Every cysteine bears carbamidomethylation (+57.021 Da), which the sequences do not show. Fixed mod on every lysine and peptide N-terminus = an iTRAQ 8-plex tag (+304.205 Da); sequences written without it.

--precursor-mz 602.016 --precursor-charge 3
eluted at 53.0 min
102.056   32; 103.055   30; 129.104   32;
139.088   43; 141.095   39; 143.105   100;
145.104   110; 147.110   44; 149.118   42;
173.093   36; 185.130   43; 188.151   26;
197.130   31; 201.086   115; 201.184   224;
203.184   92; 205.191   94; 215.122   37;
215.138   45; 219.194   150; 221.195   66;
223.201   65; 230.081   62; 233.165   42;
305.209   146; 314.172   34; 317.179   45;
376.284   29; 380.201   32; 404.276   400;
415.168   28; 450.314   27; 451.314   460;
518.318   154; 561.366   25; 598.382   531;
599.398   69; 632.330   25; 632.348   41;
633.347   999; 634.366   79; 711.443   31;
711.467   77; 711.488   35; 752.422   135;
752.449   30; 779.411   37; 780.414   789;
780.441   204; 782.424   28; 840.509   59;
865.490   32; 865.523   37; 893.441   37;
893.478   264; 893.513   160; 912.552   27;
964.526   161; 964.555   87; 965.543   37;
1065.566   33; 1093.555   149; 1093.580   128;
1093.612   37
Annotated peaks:
b3: 633.347
b4: 780.414
y2: 598.382
y1: 451.314
b1: 404.276
b6: 964.526
b5: 893.513
b2: 518.318
whole tag: 305.209
a4: 752.422
b7: 1093.580
int. AE: 201.086
y3: 711.467
y4: 840.509
a1: 376.284
Potential peptides:
1. VNDFLAEIFK, probability 99%
PTMs: only the fixed ones
Explained intensity: 59%
Bonds covered: 9 of 9
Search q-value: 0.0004
Source protein: TOG domain-containing protein (CKAP5, A0ABI7XVF3)
Taxon: Felis catus

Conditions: The sample was sourced from Felis catus. Experimental condition: time: 7 days post-infection. Proteins were cut into peptides with trypsin. Data were collected on TripleTOF 5600.